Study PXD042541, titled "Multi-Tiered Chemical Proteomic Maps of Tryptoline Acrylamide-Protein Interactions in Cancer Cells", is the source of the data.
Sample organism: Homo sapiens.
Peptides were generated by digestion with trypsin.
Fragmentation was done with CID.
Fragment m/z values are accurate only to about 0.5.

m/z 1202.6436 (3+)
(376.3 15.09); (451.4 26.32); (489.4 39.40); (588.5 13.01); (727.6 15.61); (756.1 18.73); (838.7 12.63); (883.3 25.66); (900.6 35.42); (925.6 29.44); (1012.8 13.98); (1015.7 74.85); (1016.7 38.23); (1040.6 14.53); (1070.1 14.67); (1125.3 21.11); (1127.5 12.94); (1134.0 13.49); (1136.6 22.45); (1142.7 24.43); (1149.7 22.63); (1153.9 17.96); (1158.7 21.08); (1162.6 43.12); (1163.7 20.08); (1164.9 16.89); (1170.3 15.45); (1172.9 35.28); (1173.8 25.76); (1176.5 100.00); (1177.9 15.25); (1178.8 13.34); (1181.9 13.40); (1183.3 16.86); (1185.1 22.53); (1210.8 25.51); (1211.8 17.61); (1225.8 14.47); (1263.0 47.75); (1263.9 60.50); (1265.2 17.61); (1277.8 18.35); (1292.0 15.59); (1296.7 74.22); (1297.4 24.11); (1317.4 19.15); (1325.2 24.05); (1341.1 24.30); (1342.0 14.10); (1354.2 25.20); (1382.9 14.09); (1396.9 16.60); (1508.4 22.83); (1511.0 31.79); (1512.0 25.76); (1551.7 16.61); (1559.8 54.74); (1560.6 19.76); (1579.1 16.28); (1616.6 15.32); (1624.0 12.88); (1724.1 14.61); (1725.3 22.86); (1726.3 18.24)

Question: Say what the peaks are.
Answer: 451.4 (y1+ +K[TMTpro]) | 588.5 (y2+ +H) | 838.7 (y4+ +YS) | 925.6 (y5+ +S) | 1040.6 (y6+ +D) | 1210.8 (y8+ +GL) | 1396.9 (y9+ +W) | 1624.0 (y11+ +IN) | 1012.8 (y15++) | 1134.0 (y17++ +IE) | 1296.7 (y20++ +PLD) | 1354.2 (y21++ +D) | 1511.0 (y24++ +QSV) | 376.3 (b1+ +[TMTpro]-A) | 489.4 (b2+ +L) | 900.6 (b6+) | 1015.7 (b7+ +D) | 1225.8 (b9+ +PL) | 883.3 (b14-H2O++) | 756.1 (y10++ or y17+++) | 1016.7 (b7+ iso1) | 1211.8 (y8+ iso1)

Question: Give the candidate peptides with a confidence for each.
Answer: [TMTpro]-ALPQSVDPLDIETVEAINWGLDSYSHK[TMTpro]
Assignment confidence: 0.99

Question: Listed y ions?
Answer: y1, y2, y4, y5, y6, y8, y9, y11, y15, y17, y20, y21 and y24.

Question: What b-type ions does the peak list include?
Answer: b1, b2, b6, b7 and b9.

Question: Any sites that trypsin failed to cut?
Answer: It has none.